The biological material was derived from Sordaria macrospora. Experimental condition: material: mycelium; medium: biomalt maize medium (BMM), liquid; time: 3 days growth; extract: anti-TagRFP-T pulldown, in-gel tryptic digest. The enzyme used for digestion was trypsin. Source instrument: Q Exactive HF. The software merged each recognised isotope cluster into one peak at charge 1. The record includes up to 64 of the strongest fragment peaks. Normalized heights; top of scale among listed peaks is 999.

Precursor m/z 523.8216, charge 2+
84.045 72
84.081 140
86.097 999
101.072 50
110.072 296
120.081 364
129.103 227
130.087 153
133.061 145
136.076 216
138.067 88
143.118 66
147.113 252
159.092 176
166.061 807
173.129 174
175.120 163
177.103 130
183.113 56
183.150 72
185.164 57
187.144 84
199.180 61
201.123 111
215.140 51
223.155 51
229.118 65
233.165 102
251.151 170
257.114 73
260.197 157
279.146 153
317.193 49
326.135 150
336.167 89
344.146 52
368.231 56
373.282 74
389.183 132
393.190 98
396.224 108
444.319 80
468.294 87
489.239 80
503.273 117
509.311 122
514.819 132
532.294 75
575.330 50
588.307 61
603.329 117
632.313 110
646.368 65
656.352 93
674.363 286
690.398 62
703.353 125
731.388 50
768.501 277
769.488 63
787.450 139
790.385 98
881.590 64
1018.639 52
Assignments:
immonium K-NH3 84.081
immonium L/I 86.097
immonium H 110.072
y1-H2O+ 129.103
y1-NH3+ 130.087
a1+ 138.067
y1+ 147.113
b1+ 166.061
a2+ 251.151
y2+ 260.197
b2+ 279.146
b3+ 336.167
y3+ 373.282
b4+ 393.190
y4+ 444.319
parent-H2O++ 514.819
a6+ 575.330
b6+ 603.329
a7+ 646.368
b7-H2O+ 656.352
b7+ 674.363
y8+ 768.501
b8+ 787.450
y9+ 881.590
Sequence: [+27.9949]-HLGGPIALLK
Probability: 0.85
Other possibilities: none in contention
Elemental formula: C49H83N13O12 | Calculated mass: 1045.6284 Da | Error: +0.2 ppm | Backbone bonds with an ion: 8 of 9 | Species: Sordaria macrospora | Precursor neutral mass: 1045.629 Da | Order taken from the database: P5-I6